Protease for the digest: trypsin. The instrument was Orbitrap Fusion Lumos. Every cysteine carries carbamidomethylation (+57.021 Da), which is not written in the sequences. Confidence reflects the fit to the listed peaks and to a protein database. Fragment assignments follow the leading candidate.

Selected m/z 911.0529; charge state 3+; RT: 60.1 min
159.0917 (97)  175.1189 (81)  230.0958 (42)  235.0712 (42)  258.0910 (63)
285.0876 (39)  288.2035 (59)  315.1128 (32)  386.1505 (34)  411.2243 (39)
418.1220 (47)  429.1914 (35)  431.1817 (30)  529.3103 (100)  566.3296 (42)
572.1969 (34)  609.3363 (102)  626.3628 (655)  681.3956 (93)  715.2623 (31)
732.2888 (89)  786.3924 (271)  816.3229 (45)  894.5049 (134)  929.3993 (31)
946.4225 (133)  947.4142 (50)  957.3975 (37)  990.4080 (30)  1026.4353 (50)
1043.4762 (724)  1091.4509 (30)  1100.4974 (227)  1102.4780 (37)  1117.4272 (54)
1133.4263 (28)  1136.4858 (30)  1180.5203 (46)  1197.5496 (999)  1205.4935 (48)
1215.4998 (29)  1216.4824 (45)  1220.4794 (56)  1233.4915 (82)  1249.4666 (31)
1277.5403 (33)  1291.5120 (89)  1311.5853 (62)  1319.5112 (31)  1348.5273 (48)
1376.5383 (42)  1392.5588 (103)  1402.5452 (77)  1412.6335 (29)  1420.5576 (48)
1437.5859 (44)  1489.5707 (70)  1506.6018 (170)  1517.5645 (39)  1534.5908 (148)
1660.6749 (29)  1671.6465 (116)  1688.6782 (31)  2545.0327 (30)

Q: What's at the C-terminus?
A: Arginine, R.

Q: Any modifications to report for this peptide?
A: No, there is none to report.

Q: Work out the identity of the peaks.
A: 159.0917 = Imm-W, 175.1189 = y1, 230.0958 = internal PC-CO, 258.0910 = internal PC, 315.1128 = internal GPC, 386.1505 = internal PQC, 418.1220 = internal PCC, 431.1817 = internal CGGR, 529.3103 = y5, 572.1969 = internal PGPCC, 609.3363 = y6-NH3, 626.3628 = y6, 715.2623 = b6-NH3, 732.2888 = b6, 786.3924 = y7, 816.3229 = b14^2+, 929.3993 = y8-NH3, 946.4225 = y8, 957.3975 = b8, 1026.4353 = y9-NH3, 1043.4762 = y9, 1100.4974 = y10, 1117.4272 = b9, 1180.5203 = y11-NH3, 1197.5496 = y11, 1291.5120 = a11, 1311.5853 = y12, 1319.5112 = b11, 1392.5588 = a12, 1402.5452 = b12-H2O, 1412.6335 = y13, 1420.5576 = b12, 1506.6018 = a13, 1517.5645 = b13-NH3, 1534.5908 = b13, 1660.6749 = a15, 1671.6465 = b15-NH3, 1688.6782 = b15, 2545.0327 = y23

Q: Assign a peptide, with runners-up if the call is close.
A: WDCGGRPQCMATNPGPCCPPSVAR 99%

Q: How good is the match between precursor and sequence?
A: We calculate m/z 911.0520, so the error is +1.0 ppm.

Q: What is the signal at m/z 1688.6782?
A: The peak at m/z 1688.6782 is the ion b15, which here means the first 15 residues (WDCGGRPQCMATNPG), charge 1+.